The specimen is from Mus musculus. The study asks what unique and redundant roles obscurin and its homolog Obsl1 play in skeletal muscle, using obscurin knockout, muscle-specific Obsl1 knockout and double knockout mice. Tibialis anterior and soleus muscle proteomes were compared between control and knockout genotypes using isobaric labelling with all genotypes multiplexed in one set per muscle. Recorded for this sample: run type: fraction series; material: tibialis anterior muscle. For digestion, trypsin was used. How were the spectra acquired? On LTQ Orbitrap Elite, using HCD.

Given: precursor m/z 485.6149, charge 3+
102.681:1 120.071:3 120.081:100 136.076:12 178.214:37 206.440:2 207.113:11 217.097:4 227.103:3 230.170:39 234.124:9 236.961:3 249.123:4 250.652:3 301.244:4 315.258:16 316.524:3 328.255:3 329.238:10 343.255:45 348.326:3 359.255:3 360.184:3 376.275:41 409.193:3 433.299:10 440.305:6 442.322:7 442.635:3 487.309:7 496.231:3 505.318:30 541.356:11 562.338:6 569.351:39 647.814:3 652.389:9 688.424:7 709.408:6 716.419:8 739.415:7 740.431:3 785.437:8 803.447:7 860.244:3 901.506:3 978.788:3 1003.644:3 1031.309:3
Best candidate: [+229.1629]-LPEFSFEK[+229.1629] - very high
Elemental formula: C64[13C]8H109N11[15N]2O18 | Calculated mass: 1453.8223 Da | Mass error: +0.4 ppm | Bonds covered: 7 of 7 | From protein: Endoplasmic reticulum junction formation protein lunapark (Lnpk, Q7TQ95) | Residues: 312-319 | Taxon: Mus musculus | Stretches of unproven order: none
Interpreted peaks:
Imm-F 120.081
int PE 227.103
whole tag 230.170
a1 315.258
b1 343.255
y1-NH3 359.255
y1 376.275
b2 440.305
y2-H2O 487.309
y2 505.318
a3 541.356
b3 569.351
y3 652.389
a4 688.424
b4 716.419
y4 739.415
b5-H2O 785.437
b5 803.447